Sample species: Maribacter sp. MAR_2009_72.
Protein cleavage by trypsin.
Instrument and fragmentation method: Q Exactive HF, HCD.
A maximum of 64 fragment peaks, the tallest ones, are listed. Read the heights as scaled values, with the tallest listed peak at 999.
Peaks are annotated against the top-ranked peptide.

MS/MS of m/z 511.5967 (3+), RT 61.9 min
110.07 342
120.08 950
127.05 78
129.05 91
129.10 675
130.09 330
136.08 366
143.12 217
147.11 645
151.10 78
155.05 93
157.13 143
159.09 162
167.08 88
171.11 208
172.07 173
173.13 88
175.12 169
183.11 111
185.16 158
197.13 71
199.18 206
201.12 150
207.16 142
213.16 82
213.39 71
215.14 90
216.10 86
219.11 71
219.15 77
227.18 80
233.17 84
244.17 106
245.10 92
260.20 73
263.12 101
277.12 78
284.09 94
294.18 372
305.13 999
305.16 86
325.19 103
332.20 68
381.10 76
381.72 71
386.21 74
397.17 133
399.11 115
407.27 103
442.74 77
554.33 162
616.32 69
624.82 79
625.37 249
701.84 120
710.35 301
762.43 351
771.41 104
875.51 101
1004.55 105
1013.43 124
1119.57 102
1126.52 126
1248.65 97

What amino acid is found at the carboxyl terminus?
K, that is, lysine.

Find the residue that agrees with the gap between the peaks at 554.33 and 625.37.
The peaks are 71.04 apart, matching alanine (A) with residue mass 71.04.

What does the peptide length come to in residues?
Length: 13 residues.

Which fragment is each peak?
y1 at 147.11 | y2 at 294.18 | y3 at 407.27 | y4 at 554.33 | y5 at 625.37 | y6 at 762.43 | y6^2 at 381.72 | y7 at 875.51 | y8 at 1004.55 | y9 at 1119.57 | y10^2 at 624.82 | y12^2 at 710.35 | b2 at 171.11 | b10 at 1126.52 | y1-18 at 129.10 | y1-17 at 130.09 | y12-17^2 at 701.84 | b4-17 at 397.17 | a2 at 143.12 | internal-GN at 172.07 | internal-AF at 219.11 | immonium H at 110.07 | immonium F at 120.08

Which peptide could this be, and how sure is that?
{"IGNEDELHAFLFK": 0.99}

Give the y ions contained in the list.
y1, y2, y3, y4, y5, y6, y7, y8, y9, y10 and y12.

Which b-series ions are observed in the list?
b2 and b10.